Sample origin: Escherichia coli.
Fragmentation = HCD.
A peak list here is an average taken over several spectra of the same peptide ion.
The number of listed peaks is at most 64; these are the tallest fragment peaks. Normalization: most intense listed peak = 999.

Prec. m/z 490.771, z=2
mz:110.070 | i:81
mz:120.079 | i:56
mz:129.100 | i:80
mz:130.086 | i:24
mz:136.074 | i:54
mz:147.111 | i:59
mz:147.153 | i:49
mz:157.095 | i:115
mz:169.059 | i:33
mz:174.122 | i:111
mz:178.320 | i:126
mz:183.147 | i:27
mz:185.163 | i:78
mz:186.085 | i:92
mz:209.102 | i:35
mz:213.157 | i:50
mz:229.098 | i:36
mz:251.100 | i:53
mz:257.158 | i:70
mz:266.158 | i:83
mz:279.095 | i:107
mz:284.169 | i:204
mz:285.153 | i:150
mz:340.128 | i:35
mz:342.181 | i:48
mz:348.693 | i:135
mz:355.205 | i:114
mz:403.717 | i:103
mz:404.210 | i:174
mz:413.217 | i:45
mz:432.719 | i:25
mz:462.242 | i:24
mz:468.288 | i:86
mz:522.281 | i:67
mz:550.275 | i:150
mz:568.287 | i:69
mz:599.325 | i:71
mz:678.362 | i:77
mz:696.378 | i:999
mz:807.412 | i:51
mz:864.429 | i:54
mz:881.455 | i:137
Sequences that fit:
#1 VGQPMLAHK, 99%
Monoisotopic mass: 979.5273 Da
Bond coverage: 8 of 8
Order not shown by the fragments: none
Peaks accounted for: [(147.111, "y1"), (284.169, "y2"), (355.205, "y3"), (468.288, "y4"), (599.325, "y5"), (696.378, "y6"), (348.693, "y6 2+"), (881.455, "y8"), (157.095, "b2"), (285.153, "b3"), (130.086, "y1-NH3"), (266.158, "y2-H2O"), (807.412, "y7-NH3"), (404.210, "y7-NH3 2+"), (864.429, "y8-NH3"), (432.719, "y8-NH3 2+"), (129.100, "a2"), (257.158, "a3"), (186.085, "internal-GQ"), (209.102, "internal-AH"), (229.098, "internal-PM"), (342.181, "internal-PML"), (413.217, "internal-PMLA"), (550.275, "internal-PMLAH"), (110.070, "Imm-H")]